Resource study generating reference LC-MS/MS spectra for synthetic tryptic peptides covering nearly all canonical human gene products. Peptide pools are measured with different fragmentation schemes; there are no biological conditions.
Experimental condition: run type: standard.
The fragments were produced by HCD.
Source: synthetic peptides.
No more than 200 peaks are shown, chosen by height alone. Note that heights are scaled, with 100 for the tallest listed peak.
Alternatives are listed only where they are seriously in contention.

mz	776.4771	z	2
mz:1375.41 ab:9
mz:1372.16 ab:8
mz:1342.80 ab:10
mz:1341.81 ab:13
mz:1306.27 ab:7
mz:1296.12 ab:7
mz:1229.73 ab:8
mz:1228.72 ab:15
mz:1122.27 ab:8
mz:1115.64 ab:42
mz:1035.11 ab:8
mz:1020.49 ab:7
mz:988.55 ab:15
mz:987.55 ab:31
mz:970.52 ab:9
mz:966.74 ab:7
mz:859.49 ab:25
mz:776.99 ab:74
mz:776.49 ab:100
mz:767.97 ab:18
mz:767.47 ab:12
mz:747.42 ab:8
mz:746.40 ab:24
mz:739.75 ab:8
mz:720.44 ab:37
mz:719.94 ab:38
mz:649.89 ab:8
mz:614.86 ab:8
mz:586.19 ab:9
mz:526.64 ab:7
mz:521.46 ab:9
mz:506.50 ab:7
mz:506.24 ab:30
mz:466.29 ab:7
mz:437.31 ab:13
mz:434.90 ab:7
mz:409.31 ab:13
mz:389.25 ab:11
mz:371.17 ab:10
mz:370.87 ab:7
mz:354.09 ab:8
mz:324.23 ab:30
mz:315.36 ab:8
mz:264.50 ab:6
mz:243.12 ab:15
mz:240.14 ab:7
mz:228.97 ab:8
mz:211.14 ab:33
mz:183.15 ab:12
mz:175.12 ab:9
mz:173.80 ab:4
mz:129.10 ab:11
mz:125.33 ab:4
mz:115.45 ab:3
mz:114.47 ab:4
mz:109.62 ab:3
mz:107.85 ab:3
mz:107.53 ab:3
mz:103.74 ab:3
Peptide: LPLLKQILEDTIR
Confidence: 0.99
Chemical formula: C71H126N18O20
Precursor neutral mass: 1550.940 Da
Order taken from the database: L8-D10, T11-I12
Labelled peaks:
175.12  y1
183.15  a2
211.14  b2
324.23  b3
389.25  y3
409.31  a4
437.31  b4
614.86  y10(2+)
719.94  y12(2+)
720.44  y12(2+) isotope
746.40  y6
767.47  prec-18(2+)
767.97  prec-17(2+)
859.49  y7
970.52  y8-17
987.55  y8
1115.64  y9
1228.72  y10
1341.81  y11